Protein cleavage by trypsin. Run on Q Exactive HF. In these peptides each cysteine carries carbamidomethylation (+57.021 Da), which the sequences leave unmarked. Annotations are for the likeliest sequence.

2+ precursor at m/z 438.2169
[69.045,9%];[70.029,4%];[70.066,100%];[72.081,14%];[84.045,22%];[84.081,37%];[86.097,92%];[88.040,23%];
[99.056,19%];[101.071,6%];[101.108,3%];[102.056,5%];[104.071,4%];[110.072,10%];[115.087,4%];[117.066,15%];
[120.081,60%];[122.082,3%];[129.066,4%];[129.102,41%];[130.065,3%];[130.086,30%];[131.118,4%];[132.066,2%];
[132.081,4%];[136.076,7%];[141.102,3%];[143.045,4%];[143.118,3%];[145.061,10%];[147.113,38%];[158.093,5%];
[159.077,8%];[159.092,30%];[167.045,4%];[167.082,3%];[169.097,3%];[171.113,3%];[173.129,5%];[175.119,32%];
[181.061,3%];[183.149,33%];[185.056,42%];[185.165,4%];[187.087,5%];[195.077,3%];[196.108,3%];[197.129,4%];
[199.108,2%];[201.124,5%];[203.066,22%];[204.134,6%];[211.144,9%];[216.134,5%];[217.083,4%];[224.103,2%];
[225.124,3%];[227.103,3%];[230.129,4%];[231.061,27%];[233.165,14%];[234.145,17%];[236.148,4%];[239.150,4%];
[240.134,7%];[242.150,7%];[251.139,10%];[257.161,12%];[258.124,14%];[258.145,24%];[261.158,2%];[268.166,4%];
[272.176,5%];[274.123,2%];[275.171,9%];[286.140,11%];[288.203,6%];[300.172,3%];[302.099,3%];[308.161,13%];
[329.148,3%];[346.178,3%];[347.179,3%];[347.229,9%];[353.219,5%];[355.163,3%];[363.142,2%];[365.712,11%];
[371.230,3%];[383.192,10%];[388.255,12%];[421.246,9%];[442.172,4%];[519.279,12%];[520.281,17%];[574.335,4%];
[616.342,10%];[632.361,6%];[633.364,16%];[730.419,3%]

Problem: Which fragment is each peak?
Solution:
147.113 y1 +K
275.171 y2 +Q
388.255 y3 +L
574.335 y4 +W
231.061 b2 +DD
302.099 b3 +A
129.102 y1-H2O
130.086 y1-NH3
257.161 y2-H2O
258.145 y2-NH3
371.230 y3-NH3
88.040 a1
203.066 a2
84.045 imm Q-NH3
84.081 imm K-NH3
86.097 imm L/I
101.071 imm Q
101.108 imm K
159.092 imm W

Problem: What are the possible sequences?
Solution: DDAWLQK
Confidence: very strong

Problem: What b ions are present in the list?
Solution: b2 and b3.

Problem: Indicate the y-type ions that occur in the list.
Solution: y1, y2, y3 and y4.

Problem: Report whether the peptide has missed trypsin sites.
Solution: No.

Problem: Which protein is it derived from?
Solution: DNA repair protein Rad50 (EQ90_10465, A0A2C9TJZ8), residues 106 to 112 (not unique: other genes encoding it, 21).